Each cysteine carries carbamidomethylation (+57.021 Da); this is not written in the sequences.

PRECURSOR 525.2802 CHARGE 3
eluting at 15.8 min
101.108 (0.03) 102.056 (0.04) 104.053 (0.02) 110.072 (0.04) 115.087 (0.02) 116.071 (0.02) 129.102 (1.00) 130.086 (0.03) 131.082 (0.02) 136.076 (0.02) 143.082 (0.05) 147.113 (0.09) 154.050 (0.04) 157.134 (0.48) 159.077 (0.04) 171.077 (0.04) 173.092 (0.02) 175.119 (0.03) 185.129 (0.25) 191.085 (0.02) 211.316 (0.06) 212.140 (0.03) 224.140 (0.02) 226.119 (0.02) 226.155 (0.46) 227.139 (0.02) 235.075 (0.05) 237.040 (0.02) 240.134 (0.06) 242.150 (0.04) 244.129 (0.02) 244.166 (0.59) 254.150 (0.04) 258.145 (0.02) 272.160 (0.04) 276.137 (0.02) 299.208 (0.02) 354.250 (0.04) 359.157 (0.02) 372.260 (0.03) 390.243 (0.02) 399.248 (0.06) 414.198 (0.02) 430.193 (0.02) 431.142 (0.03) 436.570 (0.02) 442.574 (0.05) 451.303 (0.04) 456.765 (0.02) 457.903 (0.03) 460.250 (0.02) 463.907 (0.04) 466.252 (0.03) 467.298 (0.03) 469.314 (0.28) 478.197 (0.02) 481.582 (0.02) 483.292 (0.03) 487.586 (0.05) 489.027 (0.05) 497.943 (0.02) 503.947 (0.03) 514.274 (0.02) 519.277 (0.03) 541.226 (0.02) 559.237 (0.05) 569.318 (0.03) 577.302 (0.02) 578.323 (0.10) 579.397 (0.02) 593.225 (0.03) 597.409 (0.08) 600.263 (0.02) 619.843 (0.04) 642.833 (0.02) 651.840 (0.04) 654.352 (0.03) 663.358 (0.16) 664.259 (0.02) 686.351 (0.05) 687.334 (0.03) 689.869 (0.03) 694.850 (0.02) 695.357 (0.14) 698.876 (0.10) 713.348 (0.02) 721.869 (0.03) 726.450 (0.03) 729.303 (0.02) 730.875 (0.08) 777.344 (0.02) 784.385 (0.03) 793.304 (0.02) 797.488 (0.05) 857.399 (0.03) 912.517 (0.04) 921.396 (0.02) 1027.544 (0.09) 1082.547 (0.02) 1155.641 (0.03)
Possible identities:
#1 LASM[+15.9949]KDDAEKPKPK	secure, 99%
Elemental formula: C67H116N18O23S
Error: +0.4 ppm
Measured neutral mass: 1572.819 Da
Order not fixed by the main ion series: none
Explained peaks: 101.108 imm K, 102.056 imm E, 104.053 imm M, 129.102 y1-H2O, 130.086 y1-NH3, 131.082 int AS-CO, 147.113 y1, 157.134 a2, 159.077 int AS, 185.129 b2, 226.155 y2-H2O, 227.139 y2-NH3, 235.075 int SM[+15.9949], 240.134 int EK-H2O, 244.129 int KD, 244.166 y2, 254.150 b3-H2O, 258.145 int EK, 272.160 b3, 276.137 int M[+15.9949]K, 299.208 y5++, 354.250 y3-H2O, 359.157 int KDD, 372.260 y3, 390.243 y7-H2O++, 399.248 y7++, 430.193 int KDDA, 431.142 int DDAE, 451.303 y4-H2O, 456.765 y8++, 463.907 y12+++, 469.314 y4, 478.197 int SM[+15.9949]KD, 483.292 b5-CH4SO, 487.586 y13+++, 503.947 precursor-CH4SO+++, 514.274 y9++, 519.277 precursor-H2O+++, 569.318 y10-H2O++, 578.323 y10++, 597.409 y5, 619.843 y11-CH4SO++, 642.833 y11-H2O++, 651.840 y11++, 663.358 y12-CH4SO++, 686.351 y12-H2O++, 695.357 y12++, 698.876 y13-CH4SO++, 713.348 b7-CH4SO, 721.869 y13-H2O++, 726.450 y6, 730.875 y13++, 777.344 b7, 784.385 b8-CH4SO, 797.488 y7, 912.517 y8, 1027.544 y9, 1155.641 y10

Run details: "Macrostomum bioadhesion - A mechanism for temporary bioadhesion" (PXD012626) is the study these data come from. Derived from Macrostomum lignano. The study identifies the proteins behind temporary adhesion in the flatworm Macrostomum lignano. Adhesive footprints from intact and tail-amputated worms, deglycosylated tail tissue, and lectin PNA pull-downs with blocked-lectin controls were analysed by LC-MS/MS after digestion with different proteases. Proteolytic enzyme: trypsin. Tandem mass spectra were obtained on Q Exactive by means of HCD fragmentation.